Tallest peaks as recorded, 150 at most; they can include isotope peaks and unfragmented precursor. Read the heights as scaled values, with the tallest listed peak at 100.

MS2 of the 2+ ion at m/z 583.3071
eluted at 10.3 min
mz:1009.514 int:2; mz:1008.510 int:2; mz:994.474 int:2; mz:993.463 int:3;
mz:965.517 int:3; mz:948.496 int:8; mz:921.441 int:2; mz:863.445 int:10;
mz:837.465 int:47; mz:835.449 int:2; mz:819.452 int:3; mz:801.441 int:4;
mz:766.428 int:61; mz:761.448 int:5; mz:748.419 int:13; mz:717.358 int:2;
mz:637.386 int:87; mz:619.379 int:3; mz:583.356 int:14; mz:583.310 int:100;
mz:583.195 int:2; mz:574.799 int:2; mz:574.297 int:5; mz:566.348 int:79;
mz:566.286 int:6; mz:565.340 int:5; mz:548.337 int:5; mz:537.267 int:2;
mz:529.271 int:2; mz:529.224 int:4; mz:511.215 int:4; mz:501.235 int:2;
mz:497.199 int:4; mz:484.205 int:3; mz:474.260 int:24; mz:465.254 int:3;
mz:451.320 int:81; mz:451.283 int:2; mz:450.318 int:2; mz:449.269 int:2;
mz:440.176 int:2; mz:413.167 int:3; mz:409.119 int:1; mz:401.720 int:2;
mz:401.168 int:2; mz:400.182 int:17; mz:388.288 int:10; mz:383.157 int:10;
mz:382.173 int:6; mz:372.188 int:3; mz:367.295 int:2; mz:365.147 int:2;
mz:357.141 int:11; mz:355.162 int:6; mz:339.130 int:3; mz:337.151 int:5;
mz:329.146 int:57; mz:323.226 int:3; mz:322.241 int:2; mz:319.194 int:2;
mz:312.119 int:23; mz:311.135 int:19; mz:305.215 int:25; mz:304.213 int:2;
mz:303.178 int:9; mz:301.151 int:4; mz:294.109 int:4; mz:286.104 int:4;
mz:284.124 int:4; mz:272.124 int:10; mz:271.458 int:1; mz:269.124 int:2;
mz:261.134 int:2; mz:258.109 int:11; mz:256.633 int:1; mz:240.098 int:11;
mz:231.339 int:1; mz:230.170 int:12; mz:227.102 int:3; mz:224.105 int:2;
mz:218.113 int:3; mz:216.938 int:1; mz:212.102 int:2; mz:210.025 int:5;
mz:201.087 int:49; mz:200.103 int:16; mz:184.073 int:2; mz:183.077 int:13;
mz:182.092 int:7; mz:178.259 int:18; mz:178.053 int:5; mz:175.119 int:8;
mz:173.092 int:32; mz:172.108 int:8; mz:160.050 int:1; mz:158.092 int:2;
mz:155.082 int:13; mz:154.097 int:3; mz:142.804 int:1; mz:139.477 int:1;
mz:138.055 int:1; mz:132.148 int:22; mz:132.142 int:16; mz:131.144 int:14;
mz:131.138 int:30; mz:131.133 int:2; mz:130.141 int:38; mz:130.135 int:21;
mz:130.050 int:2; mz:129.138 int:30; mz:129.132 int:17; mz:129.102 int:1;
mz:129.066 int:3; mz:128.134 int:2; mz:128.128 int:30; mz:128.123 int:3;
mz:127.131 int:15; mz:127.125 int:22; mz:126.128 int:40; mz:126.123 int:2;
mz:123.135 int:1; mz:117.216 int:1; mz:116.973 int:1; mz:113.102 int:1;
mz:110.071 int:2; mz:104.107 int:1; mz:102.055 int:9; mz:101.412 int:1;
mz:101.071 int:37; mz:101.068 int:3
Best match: AEQAEADK(tmtpro)
Probability: 98%
Error: +4.2 ppm
Explained intensity: 74%
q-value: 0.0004
Matched peaks: imm. Q 101.071 | imm. E 102.055 | reporter 126.123 | reporter 126.128 | reporter 127.125 | reporter 127.131 | reporter 128.123 | reporter 128.128 | reporter 128.134 | reporter 129.132 | reporter 129.138 | reporter 130.135 | reporter 130.141 | reporter 131.133 | reporter 131.138 | reporter 131.144 | reporter 132.142 | reporter 132.148 | internal QA-CO 172.108 | a2 173.092 | b2-H2O 183.077 | internal QA 200.103 | b2 201.087 | internal EQ-H2O 240.098 | internal EQ 258.109 | internal AEA 272.124 | a3 301.151 | whole tag 305.215 | b3-H2O 311.135 | b3-NH3 312.119 | b3 329.146 | a4 372.188 | b4-H2O 382.173 | b4-NH3 383.157 | b4 400.182 | y1 451.320 | y6-H2O^2 474.260 | b5-H2O 511.215 | b5 529.224 | y2-H2O 548.337 | y2 566.348 | prec-H2O^2 574.297 | prec-H2O^2 isotope 574.799 | y3-H2O 619.379 | y3 637.386 | y4-H2O 748.419 | y4 766.428 | y5-H2O 819.452 | y5 837.465 | y6-NH3 948.496 | y6 965.517

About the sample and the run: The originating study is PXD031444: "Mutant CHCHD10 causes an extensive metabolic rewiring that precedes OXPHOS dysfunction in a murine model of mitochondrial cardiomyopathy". The origin of the sample is Mus musculus. Experimental condition: material: heart. The digest was prepared with trypsin. Mass spectrometer Orbitrap Fusion Lumos, fragmentation HCD.